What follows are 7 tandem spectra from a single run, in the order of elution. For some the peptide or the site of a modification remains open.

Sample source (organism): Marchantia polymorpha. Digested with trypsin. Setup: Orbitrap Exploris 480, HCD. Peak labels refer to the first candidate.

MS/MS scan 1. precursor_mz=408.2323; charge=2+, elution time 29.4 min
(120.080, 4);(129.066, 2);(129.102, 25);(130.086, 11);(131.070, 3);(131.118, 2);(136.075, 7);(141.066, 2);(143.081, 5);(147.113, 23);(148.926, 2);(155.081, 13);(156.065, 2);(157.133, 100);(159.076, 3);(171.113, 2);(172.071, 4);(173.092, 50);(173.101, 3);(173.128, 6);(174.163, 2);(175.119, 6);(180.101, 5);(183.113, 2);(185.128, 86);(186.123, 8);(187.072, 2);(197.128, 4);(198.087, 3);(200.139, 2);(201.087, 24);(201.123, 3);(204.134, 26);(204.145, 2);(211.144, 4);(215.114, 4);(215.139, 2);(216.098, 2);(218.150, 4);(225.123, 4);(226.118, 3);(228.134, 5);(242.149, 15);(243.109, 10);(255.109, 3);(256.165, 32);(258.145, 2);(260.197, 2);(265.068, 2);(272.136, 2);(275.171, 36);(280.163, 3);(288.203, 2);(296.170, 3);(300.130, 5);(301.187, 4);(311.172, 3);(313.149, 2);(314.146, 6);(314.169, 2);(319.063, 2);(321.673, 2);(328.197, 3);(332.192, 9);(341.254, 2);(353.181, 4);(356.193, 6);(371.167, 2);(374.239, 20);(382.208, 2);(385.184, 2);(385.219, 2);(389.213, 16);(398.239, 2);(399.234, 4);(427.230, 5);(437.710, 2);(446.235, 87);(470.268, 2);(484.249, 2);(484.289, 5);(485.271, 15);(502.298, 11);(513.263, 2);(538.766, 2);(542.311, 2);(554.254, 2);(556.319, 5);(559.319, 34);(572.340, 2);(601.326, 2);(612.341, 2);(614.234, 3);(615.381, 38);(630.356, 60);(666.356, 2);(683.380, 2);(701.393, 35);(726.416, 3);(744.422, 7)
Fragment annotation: y1+ +K 147.113 | y2+ +A 218.150 | y3+ +G 275.171 | y4+ +V 374.239 | y5+ +Q 502.298 | y6+ +L 615.381 | y7+ +E 744.422 | b2+ +AE 201.087 | b3+ +L 314.169 | y1-H2O+ 129.102 | y1-NH3+ 130.086 | y2-H2O+ 200.139 | y2-NH3+ 201.123 | y3-NH3+ 258.145 | y5-NH3+ 485.271 | y7-H2O+ 726.416 | a2+ 173.092 | int VGA 228.134 | int QVGA 356.193 | int LQVG 398.239
Top hit: AELQVGAK
Confidence in the match: confident
Precursor mass error: -5.9 ppm
Protein match: Helicase ATP-binding domain-containing protein (AXG93_4316s1000, A0A176VRR5)
Neutral mass: 814.450 Da

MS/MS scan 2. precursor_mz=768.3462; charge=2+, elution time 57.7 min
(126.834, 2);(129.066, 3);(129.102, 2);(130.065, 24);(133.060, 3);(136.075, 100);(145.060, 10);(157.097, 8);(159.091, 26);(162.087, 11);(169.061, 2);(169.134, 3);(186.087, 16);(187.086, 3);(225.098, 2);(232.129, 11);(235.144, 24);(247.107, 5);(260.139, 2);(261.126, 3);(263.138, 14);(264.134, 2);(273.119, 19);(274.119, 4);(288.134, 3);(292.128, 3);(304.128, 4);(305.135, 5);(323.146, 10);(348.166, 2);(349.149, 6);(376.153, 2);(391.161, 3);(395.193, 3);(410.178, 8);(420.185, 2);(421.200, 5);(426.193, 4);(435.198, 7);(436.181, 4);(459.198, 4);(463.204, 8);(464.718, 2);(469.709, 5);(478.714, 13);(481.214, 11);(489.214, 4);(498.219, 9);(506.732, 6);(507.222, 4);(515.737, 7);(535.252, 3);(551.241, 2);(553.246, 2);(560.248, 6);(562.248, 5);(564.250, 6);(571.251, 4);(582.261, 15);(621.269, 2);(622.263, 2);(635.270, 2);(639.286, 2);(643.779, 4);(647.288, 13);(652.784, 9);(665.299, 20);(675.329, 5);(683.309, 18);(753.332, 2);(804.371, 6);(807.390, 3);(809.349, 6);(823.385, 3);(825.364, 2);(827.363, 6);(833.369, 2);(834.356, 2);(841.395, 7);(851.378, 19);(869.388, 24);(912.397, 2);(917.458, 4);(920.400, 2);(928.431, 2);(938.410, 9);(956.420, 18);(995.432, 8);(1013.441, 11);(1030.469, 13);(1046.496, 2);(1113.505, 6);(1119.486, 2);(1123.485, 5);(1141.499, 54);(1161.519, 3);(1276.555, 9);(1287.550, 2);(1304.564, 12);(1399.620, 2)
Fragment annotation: -
Top hit: none found
Neutral mass: 1534.678 Da

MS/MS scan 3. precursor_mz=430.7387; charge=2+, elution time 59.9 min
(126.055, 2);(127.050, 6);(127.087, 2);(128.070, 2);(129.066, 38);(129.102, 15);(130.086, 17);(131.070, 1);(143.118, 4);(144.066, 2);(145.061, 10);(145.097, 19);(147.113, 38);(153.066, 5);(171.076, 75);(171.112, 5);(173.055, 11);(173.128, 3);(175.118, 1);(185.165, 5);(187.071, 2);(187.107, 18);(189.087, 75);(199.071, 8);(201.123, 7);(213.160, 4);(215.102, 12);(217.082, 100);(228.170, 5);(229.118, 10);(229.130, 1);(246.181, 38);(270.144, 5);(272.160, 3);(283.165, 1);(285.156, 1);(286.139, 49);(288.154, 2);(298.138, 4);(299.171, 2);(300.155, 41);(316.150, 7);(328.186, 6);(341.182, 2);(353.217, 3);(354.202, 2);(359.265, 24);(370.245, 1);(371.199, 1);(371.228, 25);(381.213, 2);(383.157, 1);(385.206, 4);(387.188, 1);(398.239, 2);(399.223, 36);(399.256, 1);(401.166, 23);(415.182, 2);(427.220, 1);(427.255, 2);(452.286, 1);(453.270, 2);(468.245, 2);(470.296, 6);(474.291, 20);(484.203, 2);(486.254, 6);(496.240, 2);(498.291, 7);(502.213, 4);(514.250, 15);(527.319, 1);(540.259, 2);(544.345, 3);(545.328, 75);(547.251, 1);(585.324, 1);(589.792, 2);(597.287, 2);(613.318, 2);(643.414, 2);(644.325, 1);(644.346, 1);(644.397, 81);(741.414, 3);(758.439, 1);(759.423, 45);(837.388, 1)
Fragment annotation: -
Top hit: none found
Neutral mass: 859.463 Da

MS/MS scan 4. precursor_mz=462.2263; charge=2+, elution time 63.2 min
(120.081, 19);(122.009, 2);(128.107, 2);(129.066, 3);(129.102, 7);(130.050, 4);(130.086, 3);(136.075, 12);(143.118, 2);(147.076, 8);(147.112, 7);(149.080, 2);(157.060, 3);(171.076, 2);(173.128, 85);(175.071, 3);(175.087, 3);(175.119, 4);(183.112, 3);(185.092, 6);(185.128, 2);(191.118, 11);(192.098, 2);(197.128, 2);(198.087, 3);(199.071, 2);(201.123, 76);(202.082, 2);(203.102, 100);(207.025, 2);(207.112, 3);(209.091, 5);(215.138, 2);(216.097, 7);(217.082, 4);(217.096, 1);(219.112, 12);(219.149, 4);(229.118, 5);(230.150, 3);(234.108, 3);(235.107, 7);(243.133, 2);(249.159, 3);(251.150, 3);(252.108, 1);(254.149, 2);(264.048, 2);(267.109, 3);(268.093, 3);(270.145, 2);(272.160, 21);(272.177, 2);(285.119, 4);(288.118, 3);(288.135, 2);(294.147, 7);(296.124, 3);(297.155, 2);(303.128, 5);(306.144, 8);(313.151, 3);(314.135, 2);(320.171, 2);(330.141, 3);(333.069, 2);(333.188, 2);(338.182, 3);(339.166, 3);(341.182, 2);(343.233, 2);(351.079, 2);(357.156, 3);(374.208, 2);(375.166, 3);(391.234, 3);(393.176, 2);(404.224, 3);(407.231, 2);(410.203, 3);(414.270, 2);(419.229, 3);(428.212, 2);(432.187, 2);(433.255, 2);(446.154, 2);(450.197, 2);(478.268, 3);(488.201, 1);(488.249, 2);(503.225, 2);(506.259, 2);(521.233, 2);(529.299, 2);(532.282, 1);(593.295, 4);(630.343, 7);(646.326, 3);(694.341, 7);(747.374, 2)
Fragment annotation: y2+ +PS 203.102 | b2+ +SL 201.123 | b3+ +A 272.160 | b4+ +F 419.229 | b5+ +S 506.259 | b6+ +S 593.295 | y2-H2O+ 185.092 | y3-H2O+ 313.151 | y3-NH3+ 314.135 | y5-NH3+ 488.201 | b2-H2O+ 183.112 | b3-H2O+ 254.149 | b5-H2O+ 488.249 | a2+ 173.128 | a4+ 391.234 | a5+ 478.268 | int SS-CO 147.076 | int SS-H2O 157.060 | int SS 175.071 | int LA 185.128 | int AF-CO 191.118 | int SQ-H2O 198.087 | int FS-CO 207.112 | int SQ 216.097 | int FS-H2O 217.096 | int AF 219.112 | int FS 235.107 | int SSQ-H2O 285.119 | int AFS-H2O 288.135 | int SSQ 303.128 | int AFS 306.144 | int AFSS 393.176 | int FSSQ 450.197 | imm F 120.081
Top hit: SLAFSSQPS
Confidence in the match: leaning
Neutral mass: 922.438 Da

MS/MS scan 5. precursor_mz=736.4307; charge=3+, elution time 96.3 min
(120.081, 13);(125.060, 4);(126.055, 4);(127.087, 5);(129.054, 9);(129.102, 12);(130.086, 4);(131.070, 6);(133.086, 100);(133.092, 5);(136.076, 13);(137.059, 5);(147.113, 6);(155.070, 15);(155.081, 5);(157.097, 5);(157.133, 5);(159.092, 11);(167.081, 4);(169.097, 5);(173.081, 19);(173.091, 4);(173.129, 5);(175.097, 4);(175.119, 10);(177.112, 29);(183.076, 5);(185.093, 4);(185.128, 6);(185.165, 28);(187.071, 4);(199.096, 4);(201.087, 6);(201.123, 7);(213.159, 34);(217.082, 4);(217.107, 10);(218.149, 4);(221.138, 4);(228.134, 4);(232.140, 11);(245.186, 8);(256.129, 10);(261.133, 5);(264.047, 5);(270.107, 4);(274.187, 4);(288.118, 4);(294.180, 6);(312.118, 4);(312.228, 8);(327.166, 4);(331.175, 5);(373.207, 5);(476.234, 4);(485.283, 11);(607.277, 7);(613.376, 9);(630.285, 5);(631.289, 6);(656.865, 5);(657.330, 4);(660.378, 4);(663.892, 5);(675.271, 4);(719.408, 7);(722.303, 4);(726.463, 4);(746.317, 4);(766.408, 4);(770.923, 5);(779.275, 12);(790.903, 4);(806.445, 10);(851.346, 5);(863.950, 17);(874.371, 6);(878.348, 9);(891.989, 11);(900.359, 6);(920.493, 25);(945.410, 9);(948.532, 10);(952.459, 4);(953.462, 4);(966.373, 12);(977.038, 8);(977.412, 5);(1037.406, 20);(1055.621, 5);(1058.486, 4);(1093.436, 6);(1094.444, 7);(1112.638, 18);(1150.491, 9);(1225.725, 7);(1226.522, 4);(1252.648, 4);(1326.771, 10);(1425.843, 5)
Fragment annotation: y1+ +R 175.119 | y2+ +V 274.187 | y4+ +PN 485.283 | y5+ +K 613.376 | y6+ +I 726.463 | y9+ +SEI 1055.621 | y10+ +G 1112.638 | y11+ +L 1225.725 | y12+ +T 1326.771 | y12++ 663.892 | y13+ +V 1425.843 | y17++ 891.989 | y18++ +I 948.532 | b2+ +VI 213.159 | b3+ +V 312.228 | a2+ 185.165
Top hit: VIVIGDGQVTLGSEIIKPNVR
Confidence in the match: confident
Precursor mass error: +0.8 ppm
Neutral mass: 2206.270 Da

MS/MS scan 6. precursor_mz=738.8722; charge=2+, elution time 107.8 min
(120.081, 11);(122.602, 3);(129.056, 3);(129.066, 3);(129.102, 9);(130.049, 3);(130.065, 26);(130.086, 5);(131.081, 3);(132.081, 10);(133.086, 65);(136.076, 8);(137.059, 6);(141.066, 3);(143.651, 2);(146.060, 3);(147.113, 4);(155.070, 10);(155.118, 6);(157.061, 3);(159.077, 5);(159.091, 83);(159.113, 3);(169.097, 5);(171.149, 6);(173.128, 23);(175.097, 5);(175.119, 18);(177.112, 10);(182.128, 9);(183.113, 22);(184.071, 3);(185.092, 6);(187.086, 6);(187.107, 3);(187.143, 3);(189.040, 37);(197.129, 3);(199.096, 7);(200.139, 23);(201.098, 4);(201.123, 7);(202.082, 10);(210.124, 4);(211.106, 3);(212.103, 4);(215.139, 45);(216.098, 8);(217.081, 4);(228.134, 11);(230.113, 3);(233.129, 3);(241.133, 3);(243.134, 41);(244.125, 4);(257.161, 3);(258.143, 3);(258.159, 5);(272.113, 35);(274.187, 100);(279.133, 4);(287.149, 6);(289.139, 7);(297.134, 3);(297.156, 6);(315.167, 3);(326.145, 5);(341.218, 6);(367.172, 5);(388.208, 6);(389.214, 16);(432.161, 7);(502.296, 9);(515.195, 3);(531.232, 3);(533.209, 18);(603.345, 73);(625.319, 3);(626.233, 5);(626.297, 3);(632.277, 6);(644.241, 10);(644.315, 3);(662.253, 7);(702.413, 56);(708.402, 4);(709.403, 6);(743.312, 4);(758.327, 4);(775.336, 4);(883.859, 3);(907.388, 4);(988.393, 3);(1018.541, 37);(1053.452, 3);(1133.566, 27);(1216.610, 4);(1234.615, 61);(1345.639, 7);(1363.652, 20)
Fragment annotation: -
Top hit: unidentified
Neutral mass: 1475.730 Da

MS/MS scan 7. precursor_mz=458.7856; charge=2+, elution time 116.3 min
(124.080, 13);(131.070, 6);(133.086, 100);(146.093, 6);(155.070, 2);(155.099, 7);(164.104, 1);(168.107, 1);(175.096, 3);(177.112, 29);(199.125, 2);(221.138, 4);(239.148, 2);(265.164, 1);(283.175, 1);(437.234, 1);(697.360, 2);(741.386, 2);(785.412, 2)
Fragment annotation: -
Top hit: unidentified
Neutral mass: 915.557 Da